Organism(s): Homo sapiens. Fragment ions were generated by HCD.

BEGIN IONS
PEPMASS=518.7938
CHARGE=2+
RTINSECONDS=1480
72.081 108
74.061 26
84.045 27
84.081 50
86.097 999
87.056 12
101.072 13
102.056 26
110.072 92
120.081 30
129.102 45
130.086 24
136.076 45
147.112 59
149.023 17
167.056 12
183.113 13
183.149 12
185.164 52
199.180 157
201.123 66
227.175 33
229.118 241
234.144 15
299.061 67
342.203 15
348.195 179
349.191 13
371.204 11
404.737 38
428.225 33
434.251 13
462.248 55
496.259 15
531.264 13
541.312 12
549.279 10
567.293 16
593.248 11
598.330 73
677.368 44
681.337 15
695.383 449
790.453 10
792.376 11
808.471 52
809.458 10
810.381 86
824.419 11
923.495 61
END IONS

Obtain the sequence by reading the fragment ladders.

Neutral precursor mass: 1035.573 Da, from m/z 518.7938 at charge 2+.

From the C-terminus, the y series, with water plus one proton (19.018) as its origin:
y1 147.112: +128.094 = K
y2 234.144: +87.032 = S
y3 371.204: +137.060 = H
y4 428.225: +57.021 = G
y5 541.312: +113.087 = L/I
y6 598.330: +57.018 = G
y7 695.383: +97.053 = P
y8 808.471: +113.088 = L/I
y9 923.495: +115.024 = D
Remaining mass between the last y ion and MH+: 113.09 = L/I

b ladder (N-terminus first), start = proton (1.007):
b2 229.118: +228.111 = maybe D + L/I, or E + V, or M + P; order not shown
b3 342.203: +113.085 = L/I

The matched peptide is IDLPGLGHSK, calculated mass 1035.571 Da. The ladders do not distinguish L from I.

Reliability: almost certain
Fragment assignments: y1 at 147.112, y2 at 234.144, y3 at 371.204, y4 at 428.225, y5 at 541.312, y6 at 598.330, y7 at 695.383, y7^2 at 348.195, y8 at 808.471, y8^2 at 404.737, y9 at 923.495, y9^2 at 462.248, b2 at 229.118, b3 at 342.203, y1-H2O at 129.102, y1-NH3 at 130.086, y7-H2O at 677.368, y8-H2O at 790.453, a2 at 201.123, int. PGLGHS at 549.279, K-NH3 immonium at 84.081, L/I immonium at 86.097, H immonium at 110.072